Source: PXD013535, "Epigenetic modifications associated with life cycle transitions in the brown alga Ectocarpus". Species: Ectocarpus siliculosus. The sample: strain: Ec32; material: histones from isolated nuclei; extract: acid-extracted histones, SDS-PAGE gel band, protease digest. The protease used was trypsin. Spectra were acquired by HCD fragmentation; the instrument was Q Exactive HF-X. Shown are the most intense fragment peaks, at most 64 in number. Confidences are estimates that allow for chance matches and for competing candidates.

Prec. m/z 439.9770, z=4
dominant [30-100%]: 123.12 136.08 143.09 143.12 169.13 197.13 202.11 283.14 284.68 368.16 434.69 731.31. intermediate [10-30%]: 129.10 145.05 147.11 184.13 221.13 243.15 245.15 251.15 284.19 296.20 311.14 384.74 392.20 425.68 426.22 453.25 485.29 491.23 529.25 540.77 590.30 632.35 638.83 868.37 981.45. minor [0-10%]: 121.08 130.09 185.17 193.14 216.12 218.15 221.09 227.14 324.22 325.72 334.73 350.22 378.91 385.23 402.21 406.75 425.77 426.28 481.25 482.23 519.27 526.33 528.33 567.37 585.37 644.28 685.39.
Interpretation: FYGIPVVLHSDHC[Propionamide]AK
Chance of being right: 90%
Monoisotopic mass: 1755.8767 Da
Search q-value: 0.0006
Precursor neutral mass: 1755.879 Da
Fragment assignments:
129.10 y1-18
130.09 y1-17
136.08 imm. Y
147.11 y1
218.15 y2
283.14 a2
296.20 int(PVV)
311.14 b2
350.22 int(VLH)
368.16 b3
392.20 y3
425.68 y7-18(2+)
426.22 y11(3+)
434.69 y7(2+)
453.25 a4
481.25 b4
482.23 y8-18(2+)
491.23 y8(2+)
540.77 y9(2+)
590.30 y10(2+)
638.83 y11(2+)
644.28 y5
731.31 y6
868.37 y7
981.45 y8